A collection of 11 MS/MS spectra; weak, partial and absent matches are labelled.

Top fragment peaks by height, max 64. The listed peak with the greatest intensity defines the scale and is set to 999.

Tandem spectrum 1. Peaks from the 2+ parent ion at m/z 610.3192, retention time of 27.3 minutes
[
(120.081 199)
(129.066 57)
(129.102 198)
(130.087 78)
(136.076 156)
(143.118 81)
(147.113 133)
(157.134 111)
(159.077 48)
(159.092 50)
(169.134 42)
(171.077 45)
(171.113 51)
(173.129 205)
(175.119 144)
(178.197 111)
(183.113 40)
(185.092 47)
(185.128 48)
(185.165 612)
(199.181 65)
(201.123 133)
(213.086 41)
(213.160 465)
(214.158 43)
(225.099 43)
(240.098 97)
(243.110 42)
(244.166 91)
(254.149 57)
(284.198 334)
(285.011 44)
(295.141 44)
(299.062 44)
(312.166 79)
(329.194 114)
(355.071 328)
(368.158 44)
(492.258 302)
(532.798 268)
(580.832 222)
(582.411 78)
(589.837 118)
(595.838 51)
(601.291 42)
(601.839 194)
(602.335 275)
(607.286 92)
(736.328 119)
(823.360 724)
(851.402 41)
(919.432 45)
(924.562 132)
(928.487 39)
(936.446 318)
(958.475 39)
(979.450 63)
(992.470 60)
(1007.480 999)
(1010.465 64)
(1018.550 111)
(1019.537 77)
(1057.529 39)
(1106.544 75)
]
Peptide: none found

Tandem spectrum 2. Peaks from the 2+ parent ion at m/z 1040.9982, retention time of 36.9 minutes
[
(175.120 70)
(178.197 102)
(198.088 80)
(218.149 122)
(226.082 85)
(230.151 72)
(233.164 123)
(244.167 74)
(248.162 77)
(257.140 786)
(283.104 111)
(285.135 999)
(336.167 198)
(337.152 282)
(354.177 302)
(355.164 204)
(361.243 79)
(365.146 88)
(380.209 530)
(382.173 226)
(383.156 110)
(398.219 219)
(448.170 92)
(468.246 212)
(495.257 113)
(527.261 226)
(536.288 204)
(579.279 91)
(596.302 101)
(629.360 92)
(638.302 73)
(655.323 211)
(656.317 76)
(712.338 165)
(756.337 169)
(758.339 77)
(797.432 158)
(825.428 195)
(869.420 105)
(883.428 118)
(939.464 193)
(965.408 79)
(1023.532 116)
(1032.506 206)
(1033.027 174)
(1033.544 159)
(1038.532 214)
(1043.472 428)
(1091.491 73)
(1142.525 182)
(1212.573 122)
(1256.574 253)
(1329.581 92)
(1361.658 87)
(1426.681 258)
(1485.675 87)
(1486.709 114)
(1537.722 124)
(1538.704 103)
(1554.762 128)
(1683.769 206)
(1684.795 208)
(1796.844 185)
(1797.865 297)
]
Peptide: HFIEQGINVC[Propionamide]LC[Carbamidomethyl]QSYAK
Chance of being right: 0.90
Modifications: propionamide on C10 and carbamidomethylation on C12
Interpreted peaks: 218.149 y2, 257.140 a2, 285.135 b2, 380.209 b3-18, 398.219 b3, 448.170 int(C[Propionamide]LC[Carbamidomethyl]), 468.246 y4, 527.261 b4, 579.279 y5-17, 596.302 y5, 638.302 b5-17, 655.323 b5, 712.338 b6, 756.337 y6, 797.432 a7, 825.428 b7, 869.420 y7, 939.464 b8, 1032.506 precursor-17^2, 1038.532 b9, 1043.472 y8, 1142.525 y9, 1212.573 b10, 1256.574 y10, 1426.681 y12, 1485.675 b12, 1537.722 y13-17, 1554.762 y13, 1683.769 y14, 1796.844 y15

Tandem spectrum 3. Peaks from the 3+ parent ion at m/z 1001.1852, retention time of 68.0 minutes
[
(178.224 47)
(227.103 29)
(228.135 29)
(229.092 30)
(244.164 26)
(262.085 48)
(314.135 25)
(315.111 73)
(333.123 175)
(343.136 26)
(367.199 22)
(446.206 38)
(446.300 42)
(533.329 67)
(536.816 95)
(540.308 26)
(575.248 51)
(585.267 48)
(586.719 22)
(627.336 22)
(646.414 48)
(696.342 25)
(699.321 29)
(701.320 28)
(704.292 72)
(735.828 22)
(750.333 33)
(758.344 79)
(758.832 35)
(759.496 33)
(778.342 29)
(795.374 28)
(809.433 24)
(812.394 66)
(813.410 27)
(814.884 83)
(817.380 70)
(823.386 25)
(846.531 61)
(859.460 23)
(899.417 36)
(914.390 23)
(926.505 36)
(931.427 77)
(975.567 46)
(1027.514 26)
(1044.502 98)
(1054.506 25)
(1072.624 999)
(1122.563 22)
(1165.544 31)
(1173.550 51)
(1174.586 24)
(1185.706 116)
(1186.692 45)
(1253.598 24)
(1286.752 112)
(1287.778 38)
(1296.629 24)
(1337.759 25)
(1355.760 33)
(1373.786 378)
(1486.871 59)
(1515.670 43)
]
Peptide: C[Propionamide]SALEELNLENNNISTLPESLLSSLVK
Chance of being right: 0.75
Interpreted peaks: 227.103 int(PE), 228.135 int(LN), 229.092 int(NN), 262.085 b2, 314.135 int(PES), 315.111 b3-18, 333.123 b3, 343.136 int(NNN), 446.206 b4, 446.300 y4, 533.329 y5, 536.816 y10^2, 575.248 b5, 627.336 int(PESLLS), 646.414 y6, 704.292 b6, 759.496 y7, 817.380 b7, 846.531 y8, 914.390 b8-17, 931.427 b8, 975.567 y9, 1044.502 b9, 1072.624 y10, 1173.550 b10, 1185.706 y11, 1286.752 y12, 1373.786 y13, 1486.871 y14, 1515.670 b13

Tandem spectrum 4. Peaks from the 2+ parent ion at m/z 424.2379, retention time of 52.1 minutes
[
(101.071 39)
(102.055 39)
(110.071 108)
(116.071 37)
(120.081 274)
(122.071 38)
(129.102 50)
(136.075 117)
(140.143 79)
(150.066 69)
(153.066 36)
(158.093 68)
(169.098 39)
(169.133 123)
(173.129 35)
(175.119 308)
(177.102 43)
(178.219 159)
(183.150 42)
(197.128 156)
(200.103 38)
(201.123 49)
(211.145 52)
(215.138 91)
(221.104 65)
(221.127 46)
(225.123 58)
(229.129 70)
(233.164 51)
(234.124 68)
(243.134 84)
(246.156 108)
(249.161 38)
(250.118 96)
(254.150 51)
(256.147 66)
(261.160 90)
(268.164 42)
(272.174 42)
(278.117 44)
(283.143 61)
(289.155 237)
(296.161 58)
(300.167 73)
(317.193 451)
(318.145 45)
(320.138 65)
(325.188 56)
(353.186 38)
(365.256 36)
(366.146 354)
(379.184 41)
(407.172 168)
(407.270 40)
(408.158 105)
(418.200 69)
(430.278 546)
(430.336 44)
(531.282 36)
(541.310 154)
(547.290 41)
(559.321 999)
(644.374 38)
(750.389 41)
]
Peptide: [Formyl]-FIEIAAR
Chance of being right: 0.85
Modifications: formylation on the N-terminus
Interpreted peaks: 102.055 immonium E, 120.081 immonium F, 158.093 y1-17, 175.119 y1, 215.138 int(IE-28), 225.123 int(IE-18), 229.129 y2-17, 243.134 int(IE), 246.156 y2, 261.160 a2, 289.155 b2, 300.167 y3-17, 317.193 y3, 418.200 b3, 430.278 y4, 531.282 b4, 541.310 y5-18, 559.321 y5

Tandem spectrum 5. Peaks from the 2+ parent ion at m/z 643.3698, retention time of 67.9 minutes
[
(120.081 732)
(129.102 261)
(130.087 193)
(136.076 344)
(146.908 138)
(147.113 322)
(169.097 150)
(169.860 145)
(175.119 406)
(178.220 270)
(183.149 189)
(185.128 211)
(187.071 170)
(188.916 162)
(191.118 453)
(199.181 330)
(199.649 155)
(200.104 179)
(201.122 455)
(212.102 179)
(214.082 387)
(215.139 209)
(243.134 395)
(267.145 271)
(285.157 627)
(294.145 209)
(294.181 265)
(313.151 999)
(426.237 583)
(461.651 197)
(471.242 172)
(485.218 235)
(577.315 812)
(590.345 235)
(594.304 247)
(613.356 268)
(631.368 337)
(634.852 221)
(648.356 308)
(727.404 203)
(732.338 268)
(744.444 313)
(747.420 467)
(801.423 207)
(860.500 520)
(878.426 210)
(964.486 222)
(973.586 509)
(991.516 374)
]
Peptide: [Formyl]-QGVLLVAPWFK
Chance of being right: 0.90
Modifications: formylation on the N-terminus
Interpreted peaks: 120.081 immonium F, 129.102 y1-18, 130.087 y1-17, 147.113 y1, 169.097 int(AP), 214.082 b2, 285.157 a3, 294.181 y2, 313.151 b3, 426.237 b4, 577.315 y4, 634.852 precursor-17^2, 648.356 y5, 747.420 y6, 860.500 y7, 973.586 y8

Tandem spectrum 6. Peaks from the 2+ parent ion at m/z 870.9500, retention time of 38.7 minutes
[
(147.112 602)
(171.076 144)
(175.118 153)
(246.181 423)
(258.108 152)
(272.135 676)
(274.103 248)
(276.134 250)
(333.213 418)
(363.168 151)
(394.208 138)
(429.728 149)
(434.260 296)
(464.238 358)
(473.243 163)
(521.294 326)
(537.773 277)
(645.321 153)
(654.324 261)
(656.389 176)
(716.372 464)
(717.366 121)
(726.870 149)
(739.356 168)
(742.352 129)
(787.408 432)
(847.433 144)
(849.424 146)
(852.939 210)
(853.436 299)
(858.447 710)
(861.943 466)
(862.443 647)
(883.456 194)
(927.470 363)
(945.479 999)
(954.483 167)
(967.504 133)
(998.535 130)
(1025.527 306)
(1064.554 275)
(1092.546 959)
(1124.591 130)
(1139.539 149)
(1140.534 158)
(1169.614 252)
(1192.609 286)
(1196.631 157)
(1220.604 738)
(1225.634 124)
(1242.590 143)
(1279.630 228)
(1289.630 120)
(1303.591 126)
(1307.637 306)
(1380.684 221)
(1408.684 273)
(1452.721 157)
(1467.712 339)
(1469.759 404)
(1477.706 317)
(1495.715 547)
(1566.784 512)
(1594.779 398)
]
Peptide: [Formyl]-SRPFTVAASFQSTSVK
Chance of being right: 0.45
Competing matches: S[Formyl]RPFTVAASFQSTSVK (confidence 0.40)
Interpreted peaks, assuming the first: 147.112 y1, 246.181 y2, 272.135 b2, 276.134 int(FQ), 333.213 y3, 363.168 int(SFQ), 429.728 b8^2, 434.260 y4, 464.238 b9-18^2, 473.243 b9^2, 521.294 y5, 537.773 b10-18^2, 645.321 b12-18^2, 654.324 b12^2, 716.372 b6, 726.870 y14-17^2, 739.356 b14-18^2, 787.408 b7, 858.447 b8, 861.943 precursor-18^2, 862.443 precursor-17^2, 883.456 y8, 927.470 b9-18, 945.479 b9, 954.483 y9, 1025.527 y10, 1064.554 a10, 1092.546 b10, 1124.591 y11, 1192.609 a11, 1220.604 b11, 1225.634 y12, 1289.630 b12-18, 1307.637 b12, 1380.684 a13, 1408.684 b13, 1467.712 a14, 1469.759 y14, 1477.706 b14-18, 1495.715 b14, 1566.784 a15, 1594.779 b15

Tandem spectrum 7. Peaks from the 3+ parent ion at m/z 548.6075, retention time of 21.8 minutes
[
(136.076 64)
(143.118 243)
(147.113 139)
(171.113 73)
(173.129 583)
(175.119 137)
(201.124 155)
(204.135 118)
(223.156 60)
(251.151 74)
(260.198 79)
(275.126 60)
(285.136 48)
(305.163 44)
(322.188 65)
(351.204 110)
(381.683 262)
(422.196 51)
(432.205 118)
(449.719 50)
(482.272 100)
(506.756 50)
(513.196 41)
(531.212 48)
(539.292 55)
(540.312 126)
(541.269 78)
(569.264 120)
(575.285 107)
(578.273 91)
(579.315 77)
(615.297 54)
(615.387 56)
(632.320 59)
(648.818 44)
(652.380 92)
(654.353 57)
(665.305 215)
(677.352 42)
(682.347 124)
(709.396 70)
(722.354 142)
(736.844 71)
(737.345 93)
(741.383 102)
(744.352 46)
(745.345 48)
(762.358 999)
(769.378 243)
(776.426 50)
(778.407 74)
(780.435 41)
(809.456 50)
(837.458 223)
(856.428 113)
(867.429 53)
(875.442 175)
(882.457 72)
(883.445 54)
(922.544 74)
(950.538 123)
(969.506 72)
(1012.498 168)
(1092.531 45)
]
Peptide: SLFFHHIPSTC[Propionamide]QR
Chance of being right: 0.70
Interpreted peaks: 173.129 a2, 175.119 y1, 201.124 b2, 223.156 int(HI-28), 251.151 int(HI), 275.126 int(HH), 285.136 int(FH), 381.683 y6^2, 422.196 int(FHH), 432.205 int(FFH), 506.756 y8^2, 569.264 int(FFHH), 575.285 y9^2, 578.273 y4, 632.320 b5, 648.818 y10^2, 665.305 y5, 722.354 y11^2, 741.383 a6, 744.352 y6-18, 762.358 y6, 769.378 b6, 875.442 y7, 882.457 b7, 1012.498 y8

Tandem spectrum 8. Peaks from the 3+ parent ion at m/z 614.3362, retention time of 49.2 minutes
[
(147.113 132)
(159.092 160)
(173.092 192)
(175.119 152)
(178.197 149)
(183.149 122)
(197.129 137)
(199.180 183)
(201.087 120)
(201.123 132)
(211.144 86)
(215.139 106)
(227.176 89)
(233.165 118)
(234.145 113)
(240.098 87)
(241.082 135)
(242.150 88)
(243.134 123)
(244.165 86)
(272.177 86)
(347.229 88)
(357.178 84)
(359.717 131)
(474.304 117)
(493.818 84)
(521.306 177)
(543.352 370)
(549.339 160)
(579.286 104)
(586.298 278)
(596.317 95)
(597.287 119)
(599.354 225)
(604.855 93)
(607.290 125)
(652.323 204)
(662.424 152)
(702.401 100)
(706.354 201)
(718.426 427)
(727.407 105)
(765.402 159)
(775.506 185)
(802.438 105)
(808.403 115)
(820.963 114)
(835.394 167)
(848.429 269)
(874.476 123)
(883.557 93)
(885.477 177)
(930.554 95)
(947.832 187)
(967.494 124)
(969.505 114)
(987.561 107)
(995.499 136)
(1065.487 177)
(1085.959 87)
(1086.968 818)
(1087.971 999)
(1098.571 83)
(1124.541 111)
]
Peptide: ARESYVETELIFALAK via the M+1 peak
Chance of being right: 0.80
Interpreted peaks: 147.113 y1, 201.123 y2-17, 549.339 y5, 579.286 a5, 607.290 b5, 662.424 y6, 706.354 b6, 775.506 y7, 835.394 b7, 1065.487 b9

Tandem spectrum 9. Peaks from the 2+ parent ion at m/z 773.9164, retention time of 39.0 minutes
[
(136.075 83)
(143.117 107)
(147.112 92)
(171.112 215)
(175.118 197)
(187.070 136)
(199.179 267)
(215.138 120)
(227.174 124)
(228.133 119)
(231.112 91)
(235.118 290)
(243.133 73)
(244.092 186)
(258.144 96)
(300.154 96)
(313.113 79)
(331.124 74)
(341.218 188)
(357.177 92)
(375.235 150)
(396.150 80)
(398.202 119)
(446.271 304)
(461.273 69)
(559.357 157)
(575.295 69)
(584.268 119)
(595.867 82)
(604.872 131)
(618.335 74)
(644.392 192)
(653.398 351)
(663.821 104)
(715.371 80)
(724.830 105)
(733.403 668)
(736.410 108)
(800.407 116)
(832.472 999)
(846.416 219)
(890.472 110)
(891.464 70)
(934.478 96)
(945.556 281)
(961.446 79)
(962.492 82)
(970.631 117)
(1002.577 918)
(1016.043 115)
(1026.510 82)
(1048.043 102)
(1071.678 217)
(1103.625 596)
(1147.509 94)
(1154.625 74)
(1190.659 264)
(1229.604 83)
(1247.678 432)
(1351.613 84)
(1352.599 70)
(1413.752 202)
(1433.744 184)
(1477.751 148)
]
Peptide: IGEGSTGIVC[Propionamide]IATVR
Chance of being right: 0.90
Modifications: propionamide on C10
Interpreted peaks: 143.117 a2, 171.112 b2, 175.118 y1, 187.070 int(GE), 244.092 int(GEG), 300.154 b3, 331.124 int(GEGS), 357.177 b4, 375.235 y3, 446.271 y4, 559.357 y5, 584.268 b7-18, 733.403 y6, 832.472 y7, 945.556 y8, 1002.577 y9, 1103.625 y10, 1190.659 y11, 1247.678 y12, 1433.744 y14

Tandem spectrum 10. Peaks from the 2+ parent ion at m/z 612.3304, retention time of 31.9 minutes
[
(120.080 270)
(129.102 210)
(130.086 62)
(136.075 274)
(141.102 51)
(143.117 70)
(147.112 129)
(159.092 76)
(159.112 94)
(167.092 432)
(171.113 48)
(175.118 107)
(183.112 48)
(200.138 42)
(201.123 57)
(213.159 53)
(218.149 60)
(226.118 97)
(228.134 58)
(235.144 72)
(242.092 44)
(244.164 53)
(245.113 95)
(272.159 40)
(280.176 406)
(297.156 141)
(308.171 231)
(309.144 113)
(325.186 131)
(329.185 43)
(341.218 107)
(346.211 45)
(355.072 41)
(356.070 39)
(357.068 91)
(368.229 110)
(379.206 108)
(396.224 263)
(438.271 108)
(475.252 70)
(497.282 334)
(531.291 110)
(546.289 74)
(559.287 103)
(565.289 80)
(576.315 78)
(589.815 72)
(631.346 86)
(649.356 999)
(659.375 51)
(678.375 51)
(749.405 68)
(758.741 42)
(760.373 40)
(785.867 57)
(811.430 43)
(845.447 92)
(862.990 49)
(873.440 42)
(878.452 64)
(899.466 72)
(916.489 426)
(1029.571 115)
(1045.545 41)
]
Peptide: H[Carbamidomethyl]IAWLAEQAK
Chance of being right: 0.65
Competing matches: [Carbamidomethyl]-HIAWLAEQAK (confidence 0.25)
Interpreted peaks, assuming the first: 129.102 y1-18, 130.086 y1-17, 147.112 y1, 159.092 immonium W, 167.092 a1, 200.138 y2-18, 201.123 y2-17, 218.149 y2, 280.176 a2, 308.171 b2, 329.185 y3-17, 346.211 y3, 379.206 b3, 475.252 y4, 546.289 y5, 565.289 b4, 659.375 y6, 678.375 b5, 749.405 b6, 845.447 y7, 878.452 b7, 899.466 y8-17, 916.489 y8, 1029.571 y9

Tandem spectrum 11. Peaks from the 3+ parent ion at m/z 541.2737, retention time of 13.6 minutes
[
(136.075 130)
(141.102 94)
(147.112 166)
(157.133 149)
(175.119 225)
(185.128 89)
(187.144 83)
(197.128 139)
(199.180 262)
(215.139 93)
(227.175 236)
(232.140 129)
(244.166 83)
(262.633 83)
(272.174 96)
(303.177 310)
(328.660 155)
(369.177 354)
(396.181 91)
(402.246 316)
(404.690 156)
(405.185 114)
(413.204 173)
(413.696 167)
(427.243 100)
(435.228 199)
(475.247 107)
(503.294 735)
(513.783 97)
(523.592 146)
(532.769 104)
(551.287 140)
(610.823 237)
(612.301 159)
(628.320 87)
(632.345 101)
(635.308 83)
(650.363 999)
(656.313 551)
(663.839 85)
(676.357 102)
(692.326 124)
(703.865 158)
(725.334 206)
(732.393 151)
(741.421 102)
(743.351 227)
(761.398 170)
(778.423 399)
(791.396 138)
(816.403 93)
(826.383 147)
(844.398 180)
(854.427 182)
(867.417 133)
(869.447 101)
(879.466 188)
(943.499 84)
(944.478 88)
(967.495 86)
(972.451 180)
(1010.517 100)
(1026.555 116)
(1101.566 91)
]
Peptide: GR[Methyl]GAANDSTQFTVAGR
Chance of being right: 0.75
Competing matches: GRGAAND[Methyl]STQFTVAGR (confidence 0.05)
Interpreted peaks, assuming the first: 175.119 y1, 232.140 y2, 262.633 b6-17^2, 303.177 y3, 328.660 b7^2, 402.246 y4, 413.696 b9-18^2, 427.243 b5, 475.247 y9-17^2, 503.294 y5, 628.320 a7, 632.345 y6-18, 650.363 y6, 656.313 b7, 725.334 b8-18, 743.351 b8, 761.398 y7-17, 778.423 y7, 816.403 a9, 826.383 b9-18, 844.398 b9, 879.466 y8, 972.451 b10

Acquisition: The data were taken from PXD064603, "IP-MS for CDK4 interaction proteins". The sample comes from Homo sapiens. Flag immunoprecipitation-mass spectrometry was used to find proteins that interact with CDK4, seeking deubiquitinases that control CDK4 stability. HEK-293T cells were transfected with Flag-tagged CDK4 or an empty Flag vector and the anti-Flag pull-downs were compared. Sample details: strain: HEK-293T; material: cells; genotype: Flag-CDK4 overexpression; treatment: anti-Flag immunoprecipitation; time: 48 h after transfection; extract: Flag M2-agarose pull-down, SDS-PAGE. The peptides result from digestion with trypsin. Fragmentation: HCD; instrument: Orbitrap Fusion Lumos.